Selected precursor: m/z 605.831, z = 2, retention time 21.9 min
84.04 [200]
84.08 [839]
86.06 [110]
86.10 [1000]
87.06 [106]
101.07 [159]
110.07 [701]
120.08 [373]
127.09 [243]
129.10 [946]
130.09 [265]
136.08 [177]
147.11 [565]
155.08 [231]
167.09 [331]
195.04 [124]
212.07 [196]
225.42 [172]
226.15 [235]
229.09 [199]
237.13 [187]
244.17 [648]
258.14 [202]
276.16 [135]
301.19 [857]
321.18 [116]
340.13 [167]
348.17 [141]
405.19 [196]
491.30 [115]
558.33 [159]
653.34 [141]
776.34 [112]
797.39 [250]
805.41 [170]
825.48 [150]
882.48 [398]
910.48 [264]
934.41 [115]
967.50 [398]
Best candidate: [Carbamidomethyl]-GDRGPIGSIGPK
Chance of being right: 60%
Competing matches: GD[Carbamidomethyl]RGPIGSIGPK - 10%; other - 30%
Same sequence; the site is what is uncertain.
Observed mass: 1209.647 Da
Peak assignments (first sequence): [(86.10, "imm. L/I"), (129.10, "y1-H2O+"), (301.19, "y3+"), (84.08, "imm. K-NH3"), (244.17, "y2+"), (147.11, "y1+"), (882.48, "a9+"), (967.50, "b10+"), (130.09, "y1-NH3+"), (910.48, "b9+"), (797.39, "b8+"), (127.09, "int(GP-CO)"), (226.15, "y2-H2O+"), (155.08, "int(GP)"), (258.14, "int(IGS)"), (212.07, "b2-H2O+"), (558.33, "y6+"), (825.48, "y9+"), (653.34, "b6+"), (491.30, "y10++"), (87.06, "a1+")]

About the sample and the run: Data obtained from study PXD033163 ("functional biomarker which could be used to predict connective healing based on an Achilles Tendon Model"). The sample under study is from Homo sapiens. The protease here was trypsin. Peptides were fragmented with HCD.